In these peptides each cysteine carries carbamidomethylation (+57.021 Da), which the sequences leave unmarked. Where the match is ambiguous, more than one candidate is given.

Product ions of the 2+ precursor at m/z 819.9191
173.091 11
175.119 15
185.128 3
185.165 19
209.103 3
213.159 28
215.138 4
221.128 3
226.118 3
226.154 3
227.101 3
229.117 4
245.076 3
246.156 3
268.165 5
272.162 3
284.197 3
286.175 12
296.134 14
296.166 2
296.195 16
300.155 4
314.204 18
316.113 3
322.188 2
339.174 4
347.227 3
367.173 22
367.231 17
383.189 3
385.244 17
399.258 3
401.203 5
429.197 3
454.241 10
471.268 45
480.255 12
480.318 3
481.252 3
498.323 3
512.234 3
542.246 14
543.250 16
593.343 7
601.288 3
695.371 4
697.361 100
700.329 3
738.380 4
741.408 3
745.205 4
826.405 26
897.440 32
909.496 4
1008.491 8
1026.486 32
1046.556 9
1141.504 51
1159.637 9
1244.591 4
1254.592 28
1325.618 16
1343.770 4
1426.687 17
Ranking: {"VLTALDEAEPEPQAR": "almost certain, 99%"}
Modifications: none | Chemical formula: C70H115N19O26 | Calculated mass: 1637.8261 Da | Share of listed intensity explained: 76% | Bonds covered: 11 of 14 | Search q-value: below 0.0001 | From protein: Uncharacterized protein (SPO1034, Q5LUL9) | Residues: 48-62 | Precursor neutral mass: 1637.824 Da | Order not fixed by the main ion series: V1-L2, P10-E11, P12-Q13
Assigned peaks: 175.12 y1, 246.16 y2, 471.27 y4, 697.36 y6, 826.41 y7, 897.44 y8, 1026.49 y9, 1141.50 y10, 1254.59 y11, 1325.62 y12, 1426.69 y13, 213.16 b2, 314.20 b3, 385.24 b4, 498.32 b5, 454.24 y4-NH3, 296.20 b3-H2O, 367.23 b4-H2O, 480.32 b5-H2O, 185.17 a2, 173.09 internal TA, 185.13 internal AL, 215.14 internal LT, 226.12 internal PQ, 227.10 internal EP, 229.12 internal LD, 245.08 internal DE, 268.17 internal LTA-H2O, 286.18 internal LTA, 300.16 internal ALD, 316.11 internal DEA, 399.26 internal LTAL, 401.20 internal TALD, 429.20 internal ALDE

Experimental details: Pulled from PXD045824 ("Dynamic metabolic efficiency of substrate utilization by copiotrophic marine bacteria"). The study covers Alteromonas macleodii and Ruegeria pomeroyi DSS-3. Sample details: strain: DSS-3; material: cells; medium: acetate. enzyme=trypsin. Tandem mass spectra were obtained on Orbitrap Fusion.